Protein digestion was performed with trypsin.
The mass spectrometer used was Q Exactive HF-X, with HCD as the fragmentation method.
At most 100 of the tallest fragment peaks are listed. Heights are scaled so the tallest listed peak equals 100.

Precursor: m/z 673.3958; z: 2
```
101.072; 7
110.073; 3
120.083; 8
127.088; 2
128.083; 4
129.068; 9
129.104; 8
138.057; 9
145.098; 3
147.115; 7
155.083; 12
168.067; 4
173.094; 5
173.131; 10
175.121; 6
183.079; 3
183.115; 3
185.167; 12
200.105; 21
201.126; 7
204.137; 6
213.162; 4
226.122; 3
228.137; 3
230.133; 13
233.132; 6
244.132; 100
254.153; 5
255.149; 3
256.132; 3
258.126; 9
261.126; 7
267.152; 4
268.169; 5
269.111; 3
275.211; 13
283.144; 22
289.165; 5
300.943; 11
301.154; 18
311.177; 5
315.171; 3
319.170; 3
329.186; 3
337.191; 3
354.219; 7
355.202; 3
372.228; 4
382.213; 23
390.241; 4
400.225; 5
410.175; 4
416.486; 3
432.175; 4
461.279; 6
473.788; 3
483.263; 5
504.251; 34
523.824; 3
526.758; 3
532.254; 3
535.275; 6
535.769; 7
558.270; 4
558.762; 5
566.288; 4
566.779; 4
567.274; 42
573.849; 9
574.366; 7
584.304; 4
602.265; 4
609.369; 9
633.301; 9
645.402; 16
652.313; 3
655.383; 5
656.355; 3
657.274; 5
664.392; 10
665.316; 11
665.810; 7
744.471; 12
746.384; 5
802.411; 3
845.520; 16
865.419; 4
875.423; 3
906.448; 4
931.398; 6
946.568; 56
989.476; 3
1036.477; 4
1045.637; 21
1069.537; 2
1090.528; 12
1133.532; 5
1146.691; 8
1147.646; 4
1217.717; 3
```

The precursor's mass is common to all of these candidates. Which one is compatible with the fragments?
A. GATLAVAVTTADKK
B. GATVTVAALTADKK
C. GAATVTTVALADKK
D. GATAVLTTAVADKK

The peptide is GAATVTTVALADKK (C).

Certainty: 99%
Ions assigned:
mz,ion
147.12,y1 +K
275.21,y2 +K
390.24,y3 +D
461.28,y4 +A
574.37,y5 +L
645.40,y6 +A
744.47,y7 +V
845.52,y8 +T
946.57,y9 +T
473.79,y9(2+)
1045.64,y10 +V
1146.69,y11 +T
573.85,y11(2+)
1217.72,y12 +A
609.37,y12(2+)
129.07,b2 +GA
200.11,b3 +A
301.15,b4 +T
400.23,b5 +V
129.10,y1-18
372.23,y3-18
283.14,b4-18
382.21,b5-18
483.26,b6-18
584.30,b7-18
101.07,a2
664.39,precursor-18(2+)
226.12,internal AAT-18
244.13,internal AAT
315.17,internal ADK